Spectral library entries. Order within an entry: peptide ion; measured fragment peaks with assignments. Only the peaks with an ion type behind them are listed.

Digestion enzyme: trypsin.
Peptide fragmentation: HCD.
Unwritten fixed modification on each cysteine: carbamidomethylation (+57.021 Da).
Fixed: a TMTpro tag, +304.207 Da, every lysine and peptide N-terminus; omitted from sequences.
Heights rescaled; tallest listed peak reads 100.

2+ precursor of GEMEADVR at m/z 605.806
937.426: 16 [b6+]
822.399: 2 [b5+]
751.362: 6 [b4+]
720.335: 4 [y6+]
622.319: 4 [b3+]
491.279: 6 [b2+]
460.252: 4 [y4+]
362.236: 2 [b1+]
305.214: 3 [whole tag]
274.188: 100 [y2+]
257.161: 7 [y2-NH3+]
175.119: 26 [y1+]
158.093: 5 [y1-NH3+]
112.087: 2 [Imm-R-NH3]
102.055: 2 [Imm-E]
ID confidence: 99%

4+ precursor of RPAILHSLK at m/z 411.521
855.574: 6 [b5+]
827.579: 6 [a5+]
742.490: 6 [b4+]
714.494: 3 [a4+]
651.437: 8 [y3+]
612.380: 3 [b3-NH3+]
564.404: 11 [y2+]
540.336: 6 [b7++]
531.331: 5 [b7-H2O++]
496.820: 13 [b6++]
451.320: 50 [y1+]
428.291: 50 [b5++]
371.748: 13 [b4++]
360.560: 4 [b7+++]
331.549: 6 [b6+++]
315.206: 5 [b3++]
305.214: 10 [whole tag]
231.162: 5 [b1++]
110.072: 100 [Imm-H]
ID confidence: 99%